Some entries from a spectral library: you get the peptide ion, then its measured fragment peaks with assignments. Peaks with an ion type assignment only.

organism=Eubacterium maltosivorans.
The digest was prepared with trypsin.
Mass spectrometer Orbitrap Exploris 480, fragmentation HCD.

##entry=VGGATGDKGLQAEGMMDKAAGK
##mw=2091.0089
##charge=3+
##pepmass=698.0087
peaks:
101.0714[16] "imm(Q)"
104.0530[9] "imm(M)"
129.1020[31] "a(2)"
147.1123[12] "y(1)"
157.0970[37] "b(2)"
186.0859[6] "int GGA"
204.1337[19] "y(2)"
214.1170[30] "b(3)"
257.1610[21] "y(3)-H2O"
275.1702[11] "y(3)"
285.1550[15] "b(4)"
287.1344[7] "int GGAT"
346.2078[10] "y(4)"
368.1913[7] "b(5)-H2O"
386.2057[8] "b(5)"
426.2074[7] "y(8)++"
443.2281[8] "b(6)"
454.7195[23] "y(9)++"
474.3033[19] "y(5)"
510.2336[8] "y(10)-H2O++"
519.2430[12] "y(10)++"
528.2752[6] "b(12)++"
554.7618[13] "y(11)++"
589.3315[23] "y(6)"
610.2817[11] "y(12)-NH3++"
626.9690[6] "y(19)+++"
645.9813[10] "y(20)+++"
664.9866[28] "y(21)+++"
692.0071[8] "parent-H2O+++"
692.3315[17] "parent-NH3+++"
720.3701[40] "y(7)"
767.8872[12] "y(15)++"
825.3989[7] "y(16)++"
851.4061[14] "y(8)"
853.9151[36] "y(17)++"
856.4471[16] "b(10)"
895.4269[15] "y(18)-H2O++"
904.4402[49] "y(18)++"
908.4315[58] "y(9)"
939.9474[9] "y(19)++"
968.4684[38] "y(20)++"
984.5127[12] "b(11)"
987.9807[13] "y(21)-H2O++"
988.4744[17] "y(21)-NH3++"
996.9755[100] "y(21)++"
1037.4750[26] "y(10)"
1108.5084[33] "y(11)"
1406.6884[8] "y(14)"
Chance of being right: 99%